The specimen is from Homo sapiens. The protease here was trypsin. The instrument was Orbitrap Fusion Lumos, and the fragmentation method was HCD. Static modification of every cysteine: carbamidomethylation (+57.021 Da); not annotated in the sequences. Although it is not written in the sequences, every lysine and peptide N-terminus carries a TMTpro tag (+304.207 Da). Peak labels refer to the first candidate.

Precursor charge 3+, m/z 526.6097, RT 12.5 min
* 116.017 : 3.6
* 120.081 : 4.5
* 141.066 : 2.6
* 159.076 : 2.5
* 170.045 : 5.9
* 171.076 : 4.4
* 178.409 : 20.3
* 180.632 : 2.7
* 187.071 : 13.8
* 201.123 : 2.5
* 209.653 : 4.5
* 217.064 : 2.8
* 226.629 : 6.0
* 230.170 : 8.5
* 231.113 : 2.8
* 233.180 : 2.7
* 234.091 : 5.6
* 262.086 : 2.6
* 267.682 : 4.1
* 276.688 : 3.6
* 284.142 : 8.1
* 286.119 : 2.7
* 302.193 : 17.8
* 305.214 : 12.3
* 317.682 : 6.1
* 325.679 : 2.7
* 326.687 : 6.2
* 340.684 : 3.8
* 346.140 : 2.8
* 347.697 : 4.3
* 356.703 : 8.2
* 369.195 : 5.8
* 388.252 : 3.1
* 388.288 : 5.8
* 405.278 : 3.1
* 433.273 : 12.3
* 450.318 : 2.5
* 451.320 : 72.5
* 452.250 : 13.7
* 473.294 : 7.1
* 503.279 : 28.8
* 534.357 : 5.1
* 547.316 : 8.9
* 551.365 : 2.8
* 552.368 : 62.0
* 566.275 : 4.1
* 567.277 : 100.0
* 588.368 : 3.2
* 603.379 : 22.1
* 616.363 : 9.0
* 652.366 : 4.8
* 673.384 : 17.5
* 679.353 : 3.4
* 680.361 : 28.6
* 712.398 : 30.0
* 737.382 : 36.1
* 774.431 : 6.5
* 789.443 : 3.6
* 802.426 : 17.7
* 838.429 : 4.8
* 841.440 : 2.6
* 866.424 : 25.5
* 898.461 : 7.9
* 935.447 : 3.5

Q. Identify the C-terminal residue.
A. Lysine, symbol K.

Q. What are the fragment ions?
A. 451.320 [y1+ +K], 552.368 [y2+ +T], 276.688 [y2++], 712.398 [y3+ +C], 356.703 [y3++], 841.440 [y4+ +E], 898.461 [y5+ +G], 452.250 [b1+ +M(ox)], 567.277 [b2+ +D], 680.361 [b3+ +L], 737.382 [b4+ +G], 866.424 [b5+ +E], 534.357 [y2-H2O+], 267.682 [y2-H2O++], 347.697 [y3-H2O++], 503.279 [b2-CH4SO+], 616.363 [b3-CH4SO+], 673.384 [b4-CH4SO+], 802.426 [b5-CH4SO+], 652.366 [a3+], 838.429 [a5+], 159.076 [internal GE-CO], 187.071 [internal GE], 234.091 [internal CT-CO], 262.086 [internal CT], 305.214 [intact tag]

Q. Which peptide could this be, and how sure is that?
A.
1. M(ox)DLGECTK, 99%

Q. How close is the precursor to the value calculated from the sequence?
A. Error -0.8 ppm vs. calculated m/z 526.6101.

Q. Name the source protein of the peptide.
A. Putative RNA-binding protein Luc7-like 1 (LUC7L, Q9NQ29), residues 54 to 61.

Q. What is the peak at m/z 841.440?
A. The m/z 841.440 peak is y4+, meaning the last 4 residues (ECTK), charge 1+.

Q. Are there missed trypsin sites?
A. None present.